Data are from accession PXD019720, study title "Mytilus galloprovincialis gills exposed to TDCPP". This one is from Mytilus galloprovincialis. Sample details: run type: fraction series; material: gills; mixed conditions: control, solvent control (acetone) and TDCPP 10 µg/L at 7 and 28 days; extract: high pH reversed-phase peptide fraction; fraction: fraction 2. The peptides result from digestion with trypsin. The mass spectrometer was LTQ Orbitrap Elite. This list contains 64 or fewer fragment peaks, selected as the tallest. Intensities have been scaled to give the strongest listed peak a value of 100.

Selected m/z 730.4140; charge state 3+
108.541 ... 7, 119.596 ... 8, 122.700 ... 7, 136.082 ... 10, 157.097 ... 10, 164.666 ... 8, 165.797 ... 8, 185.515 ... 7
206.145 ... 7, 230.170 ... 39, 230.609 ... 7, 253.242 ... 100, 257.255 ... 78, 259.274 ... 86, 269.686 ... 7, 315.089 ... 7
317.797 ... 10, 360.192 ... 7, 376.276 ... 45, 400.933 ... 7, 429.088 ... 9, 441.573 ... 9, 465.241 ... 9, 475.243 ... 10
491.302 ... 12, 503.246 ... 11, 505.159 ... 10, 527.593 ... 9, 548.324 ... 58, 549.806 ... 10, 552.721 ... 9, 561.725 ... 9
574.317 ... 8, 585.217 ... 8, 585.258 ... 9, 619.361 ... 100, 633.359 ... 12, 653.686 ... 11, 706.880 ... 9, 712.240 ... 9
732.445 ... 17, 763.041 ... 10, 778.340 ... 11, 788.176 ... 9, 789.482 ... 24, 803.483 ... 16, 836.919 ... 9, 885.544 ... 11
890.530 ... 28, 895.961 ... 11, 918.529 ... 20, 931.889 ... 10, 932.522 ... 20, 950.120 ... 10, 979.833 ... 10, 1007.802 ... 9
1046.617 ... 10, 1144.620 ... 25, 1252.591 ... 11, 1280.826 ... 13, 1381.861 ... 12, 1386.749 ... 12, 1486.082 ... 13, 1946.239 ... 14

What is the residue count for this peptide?
Its length is 14 residues.

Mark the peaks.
{"230.170": "whole tag", "376.276": "y(1)", "491.302": "y(2)", "548.324": "y(3)", "619.361": "y(4)", "732.445": "y(5)", "789.482": "b(3)", "803.483": "y(6)", "890.530": "a(4)", "918.529": "b(4)", "932.522": "y(7)", "1144.620": "b(6)", "1386.749": "b(8)"}

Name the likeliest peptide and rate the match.
* [TMT6plex]-K[TMT6plex]SDEPELEAIAGDK[TMT6plex] (confident, 99%)

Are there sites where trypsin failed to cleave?
The peptide has 1, after K1.